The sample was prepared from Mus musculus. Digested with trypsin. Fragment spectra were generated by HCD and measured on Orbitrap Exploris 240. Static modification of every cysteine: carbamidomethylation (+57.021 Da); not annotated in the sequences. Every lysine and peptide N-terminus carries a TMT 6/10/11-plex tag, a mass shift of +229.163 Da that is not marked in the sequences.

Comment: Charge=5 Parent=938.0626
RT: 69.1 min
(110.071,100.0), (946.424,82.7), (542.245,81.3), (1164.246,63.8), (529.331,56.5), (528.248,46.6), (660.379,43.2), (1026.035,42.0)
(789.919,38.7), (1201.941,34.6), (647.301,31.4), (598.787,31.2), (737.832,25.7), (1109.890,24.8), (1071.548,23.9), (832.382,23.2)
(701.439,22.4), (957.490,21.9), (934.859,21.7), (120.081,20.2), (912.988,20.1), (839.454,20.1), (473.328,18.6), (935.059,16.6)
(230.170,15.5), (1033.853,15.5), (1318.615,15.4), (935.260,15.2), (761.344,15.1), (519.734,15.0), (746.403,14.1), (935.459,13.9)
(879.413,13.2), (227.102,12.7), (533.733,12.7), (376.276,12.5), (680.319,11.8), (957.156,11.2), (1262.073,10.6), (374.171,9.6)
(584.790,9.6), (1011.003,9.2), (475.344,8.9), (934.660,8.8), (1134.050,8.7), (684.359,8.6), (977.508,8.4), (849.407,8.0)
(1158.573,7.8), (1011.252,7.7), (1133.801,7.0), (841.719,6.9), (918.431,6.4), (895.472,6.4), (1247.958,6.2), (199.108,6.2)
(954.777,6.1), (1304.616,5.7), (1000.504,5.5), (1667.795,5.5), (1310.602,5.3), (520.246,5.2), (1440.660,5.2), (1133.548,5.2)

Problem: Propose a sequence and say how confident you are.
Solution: ACADGGANHLYDLTEGERESFLPEFVSGDFDSIRPEVK, very high

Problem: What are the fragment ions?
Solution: 110.071 -> imm. H, 946.424 -> b8, 542.245 -> b9^2+, 1164.246 -> y28^3+, 529.331 -> y7^2+, 660.379 -> y9^2+, 1026.035 -> y16^2+, 789.919 -> y12^2+, 1201.941 -> y29^3+, 647.301 -> b4, 598.787 -> b10^2+, 737.832 -> b12^2+, 1109.890 -> y27^3+, 1071.548 -> y26^3+, 832.382 -> b7, 701.439 -> y4, 957.490 -> y23^3+ isotope, 934.859 -> prec-NH3^5+ isotope, 120.081 -> imm. F, 912.988 -> y14^2+, 839.454 -> y13^2+, 935.059 -> prec-NH3^5+ 2nd isotope, 230.170 -> tag ion, 1033.853 -> y25^3+, 1318.615 -> b22^2+, 935.260 -> prec-NH3^5+ 3rd isotope, 761.344 -> b6, 746.403 -> y11^2+, 879.413 -> b22^3+, 227.102 -> PE internal, 533.733 -> b9-NH3^2+, 376.276 -> y1, 680.319 -> b11^2+, 957.156 -> y23^3+, 1262.073 -> b21^2+, 374.171 -> PEF internal, 475.344 -> y2, 934.660 -> prec-NH3^5+, 684.359 -> y16^3+, 977.508 -> y15^2+, 841.719 -> b21^3+, 918.431 -> a8, 199.108 -> PE-CO internal, 954.777 -> b24^3+

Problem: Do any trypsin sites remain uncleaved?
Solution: The enzyme failed to cut after R18, giving a count of 1.

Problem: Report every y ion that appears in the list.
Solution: y1, y2, y4, y7, y9, y11, y12, y13, y14, y15, y16, y23, y25, y26, y27, y28 and y29.